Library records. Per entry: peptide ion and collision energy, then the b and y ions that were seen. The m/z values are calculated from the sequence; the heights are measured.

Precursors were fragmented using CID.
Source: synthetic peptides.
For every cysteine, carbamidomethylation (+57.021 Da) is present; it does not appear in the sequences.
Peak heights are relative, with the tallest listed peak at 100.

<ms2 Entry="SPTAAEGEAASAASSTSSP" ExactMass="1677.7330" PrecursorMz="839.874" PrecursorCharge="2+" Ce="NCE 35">
<Mz>357.177 428.214 478.214 557.257 565.246 636.284 707.321 743.321 794.353 814.358 865.390 885.395 936.427 972.427 1043.464 1114.501 1122.491 1201.533 1251.534 1288.565 1322.571 1389.613 1476.645 1563.677</Mz>
<height>7 11 7 21 32 46 32 39 57 32 21 75 32 32 39 100 18 32 14 11 7 11 25 43</height>
<assignment>"b4" "b5" "y5" "b6" "y6" "y7" "y8" "b8" "y9" "b9" "y10" "b10" "y11" "b11" "b12" "b13" "y13" "b14" "y14" "b15" "y15" "b16" "b17" "b18"</assignment>
</ms2>

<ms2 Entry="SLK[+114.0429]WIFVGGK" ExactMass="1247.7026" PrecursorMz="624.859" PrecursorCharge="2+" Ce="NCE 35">
<Mz>201.123 204.134 261.156 310.692 360.224 443.261 445.250 507.293 524.801 581.343 620.377 742.425 806.456 889.493 988.561 1045.583 1048.594 1102.604</Mz>
<height>3 2 20 1 15 62 1 38 100 6 5 19 85 6 17 2 12 2</height>
<assignment>"b2" "y2" "y3" "y6++" "y4" "b3" "b6++" "y5" "y8++" "y9++" "y6" "b5" "y7" "b6" "b7" "b8" "y8" "b9"</assignment>
</ms2>

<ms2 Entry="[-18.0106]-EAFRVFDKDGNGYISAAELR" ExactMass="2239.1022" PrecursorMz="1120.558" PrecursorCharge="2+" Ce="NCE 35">
<Mz>486.246 559.320 585.314 633.310 646.352 732.383 759.436 847.410 922.499 975.505 976.961 979.521 1029.524 1033.503 1090.532 1093.564 1150.585 1261.596 1265.612 1318.617 1393.707 1481.681 1508.734 1594.765 1655.802 1754.871 1952.914</Mz>
<height>3 1 2 4 2 4 2 100 2 7 2 4 1 1 78 3 94 2 8 1 68 1 5 2 1 1 8</height>
<assignment>"b4" "y5" "b5" "y12++" "y6" "b6" "y7" "b7" "y8" "b8" "b18++" "y9" "y18++" "b19++" "b9" "y10" "y11" "b11" "y12" "b12" "y13" "b13" "y14" "b14" "y15" "y16" "b18"</assignment>
</ms2>

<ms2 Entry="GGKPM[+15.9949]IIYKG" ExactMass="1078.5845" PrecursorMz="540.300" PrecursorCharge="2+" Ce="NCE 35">
<Mz>204.134 243.145 244.120 300.662 340.198 357.204 367.198 370.704 419.231 438.736 480.282 483.278 487.233 502.784 511.789 593.366 600.317 713.401 740.401 837.454 876.465</Mz>
<height>9 6 2 2 2 3 16 1 5 4 10 19 11 14 14 6 20 50 5 100 80</height>
<assignment>"y2" "b3" "b5++" "b6++" "b4" "b7++" "y3" "y6++" "y7++" "b8++" "y4" "y8++" "b5" "b9++" "y9++" "y5" "b6" "b7" "y6" "y7" "b8"</assignment>
</ms2>

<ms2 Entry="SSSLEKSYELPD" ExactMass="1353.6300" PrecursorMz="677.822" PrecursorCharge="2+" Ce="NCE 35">
<Mz>231.098 344.182 473.224 504.230 562.777 611.304 632.325 636.288 719.357 723.320 851.415 882.420 980.457 1011.463 1124.547</Mz>
<height>39 8 1 2 2 9 2 1 2 1 3 4 3 14 100</height>
<assignment>"y2" "y3" "y4" "b5" "b10++" "b11++" "b6" "y5" "b7" "y6" "y7" "b8" "y8" "b9" "b10"</assignment>
</ms2>

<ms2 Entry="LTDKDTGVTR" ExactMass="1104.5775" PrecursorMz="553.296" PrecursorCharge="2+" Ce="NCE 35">
<Mz>215.139 276.167 375.235 388.717 432.257 446.230 458.261 496.754 533.304 573.288 648.331 776.426 830.425 891.453 931.473</Mz>
<height>7 7 7 33 19 74 15 74 89 26 100 30 11 37 4</height>
<assignment>"b2" "y2" "y3" "y7++" "y4" "y8++" "b4" "y9++" "y5" "b5" "y6" "y7" "b8" "y8" "b9"</assignment>
</ms2>

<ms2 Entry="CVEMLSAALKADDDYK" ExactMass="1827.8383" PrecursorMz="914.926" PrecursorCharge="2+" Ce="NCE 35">
<Mz>260.106 310.176 389.149 425.203 484.240 520.189 540.230 552.283 555.277 587.802 598.793 633.273 645.315 655.257 702.828 720.305 720.856 726.294 760.342 785.377 791.343 834.911 841.874 854.389 862.380 967.473 975.464 1038.510 1103.559 1109.547 1174.596 1196.579 1289.623 1309.663 1404.650 1440.704 1519.677 1569.746 1682.740</Mz>
<height>2 44 27 21 3 17 23 2 3 3 3 15 3 21 14 15 14 52 11 32 9 9 11 50 24 42 17 52 3 36 15 85 30 41 35 24 100 20 9</height>
<assignment>"b2" "y2" "b3" "y3" "y8++" "b4" "y4" "b10++" "y10++" "b11++" "y11++" "b5" "b12++" "y5" "b13++" "b6" "y13++" "y6" "b14++" "y14++" "b7" "y15++" "b15++" "y7" "b8" "y8" "b9" "y9" "b10" "y10" "b11" "y11" "b12" "y12" "b13" "y13" "b14" "y14" "b15"</assignment>
</ms2>

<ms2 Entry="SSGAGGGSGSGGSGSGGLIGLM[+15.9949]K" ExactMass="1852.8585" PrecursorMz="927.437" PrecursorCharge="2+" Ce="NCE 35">
<Mz>294.148 303.130 407.232 417.173 464.254 474.194 518.279 546.790 561.226 577.338 618.248 647.327 690.422 705.280 719.354 747.443 762.301 776.375 804.465 811.894 819.323 840.404 883.921 891.497 906.355 948.518 963.376 1035.550 1050.408 1092.572 1107.430 1149.593 1164.451 1236.625 1277.535 1293.647 1380.679 1390.619 1437.700 1447.641 1494.722 1551.743 1560.725 1679.802 1707.760</Mz>
<height>11 2 5 1 100 3 1 2 4 40 4 2 12 8 6 28 7 53 38 15 11 46 18 30 17 47 5 26 8 31 5 68 3 24 20 54 19 52 18 5 10 10 17 1 10</height>
<assignment>"y2" "b4" "y3" "b6" "y4" "b7" "y11++" "y12++" "b8" "y5" "b9" "y15++" "y6" "b10" "y17++" "y7" "b11" "y19++" "y8" "y20++" "b12" "y21++" "y22++" "y9" "b13" "y10" "b14" "y11" "b15" "y12" "b16" "y13" "b17" "y14" "b18" "y15" "y16" "b19" "y17" "b20" "y18" "y19" "b21" "y21" "b22"</assignment>
</ms2>

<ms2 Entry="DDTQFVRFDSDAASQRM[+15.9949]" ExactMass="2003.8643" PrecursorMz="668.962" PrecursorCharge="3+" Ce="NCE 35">
<Mz>304.645 322.154 332.109 340.163 397.677 441.193 450.213 460.167 505.241 537.245 562.754 572.240 606.270 607.236 608.282 650.291 679.319 699.825 706.304 734.821 773.359 778.337 794.346 837.389 842.366 862.405 881.378 887.912 920.416 996.405 1009.474 1124.501 1326.560</Mz>
<height>6 10 3 6 6 6 26 6 6 100 42 13 19 19 74 35 19 97 16 71 42 42 10 16 19 16 13 16 58 10 6 16 3</height>
<assignment>"y5++" "y2" "b3" "y6++" "y7++" "y8++" "y3" "b4" "b8++" "y4" "b9++" "y10++" "b10++" "b5" "y5" "y11++" "y6" "y12++" "b6" "b13++" "y13++" "b14++" "y7" "y14++" "b15++" "b7" "y8" "y15++" "b16++" "y9" "b8" "b9" "b11"</assignment>
</ms2>